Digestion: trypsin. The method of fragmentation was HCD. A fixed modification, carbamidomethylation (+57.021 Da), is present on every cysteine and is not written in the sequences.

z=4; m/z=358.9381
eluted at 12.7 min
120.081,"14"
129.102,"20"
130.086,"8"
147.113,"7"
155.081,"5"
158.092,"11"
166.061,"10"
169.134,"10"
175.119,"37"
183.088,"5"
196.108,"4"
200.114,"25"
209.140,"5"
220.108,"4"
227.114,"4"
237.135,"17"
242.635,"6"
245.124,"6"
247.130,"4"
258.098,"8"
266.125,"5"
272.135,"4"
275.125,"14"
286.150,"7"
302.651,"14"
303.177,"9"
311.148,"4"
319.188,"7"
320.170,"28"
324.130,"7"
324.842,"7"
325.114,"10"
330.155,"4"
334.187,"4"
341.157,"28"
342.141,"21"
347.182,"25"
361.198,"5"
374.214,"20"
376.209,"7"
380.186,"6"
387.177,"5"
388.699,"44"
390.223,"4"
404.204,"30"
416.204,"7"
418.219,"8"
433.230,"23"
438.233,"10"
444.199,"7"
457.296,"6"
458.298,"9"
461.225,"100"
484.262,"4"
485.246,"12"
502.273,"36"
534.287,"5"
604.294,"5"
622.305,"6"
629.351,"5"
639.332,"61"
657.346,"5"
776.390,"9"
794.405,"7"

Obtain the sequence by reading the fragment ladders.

The precursor sits at m/z 358.9381 with charge 4+, so the neutral mass is 1431.723 Da.

y ions, from the C-terminus, starting at water plus a proton (19.018):
y1 175.119: +156.101 = R
y2 303.177: +128.058 = Q
y3 374.214: +71.037 = A
y4 502.273: +128.059 = Q
y5 639.332: +137.059 = H
y6 776.390: +137.058 = H
What remains between the final y ion and the whole peptide (MH+)? 656.34 = an open gap

b series (read from the N-terminus; start 1.007, a proton):
b? 200.114: +199.107 = perhaps A + Q (order unknown)
b? 347.182: +147.068 = F
b? 404.204: +57.022 = G
b? 461.225: +57.021 = G
b? 657.346: +196.121 = perhaps P + V (order unknown)
b? 794.405: +137.059 = H

These steps get as far as {199.107}FGG{196.121}HHQAQR, leaving the gaps open.

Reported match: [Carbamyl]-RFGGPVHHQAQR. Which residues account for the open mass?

199.107: [Carbamyl]-R, 199.107 by calculation
196.121: PV, 196.121 by calculation
Calculated mass 1431.723 Da; observed 1431.723 Da.

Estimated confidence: 99%
Fragment ions:
- 175.119: y1
- 303.177: y2
- 374.214: y3
- 502.273: y4
- 639.332: y5
- 320.170: y5++
- 776.390: y6
- 388.699: y6++
- 438.233: y7++
- 324.842: y8+++
- 200.114: b1
- 347.182: b2
- 404.204: b3
- 461.225: b4
- 657.346: b6
- 794.405: b7
- 158.092: y1-NH3
- 286.150: y2-NH3
- 484.262: y4-H2O
- 485.246: y4-NH3
- 622.305: y5-NH3
- 380.186: y6-NH3++
- 330.155: b2-NH3
- 387.177: b3-NH3
- 444.199: b4-NH3
- 319.188: a2
- 376.209: a3
- 433.230: a4
- 629.351: a6
- 155.081: internal GP
- 209.140: internal VH-CO
- 237.135: internal VH
- 247.130: internal HH-CO
- 266.125: internal HQ
- 275.125: internal HH
- 334.187: internal PVH
- 120.081: immonium F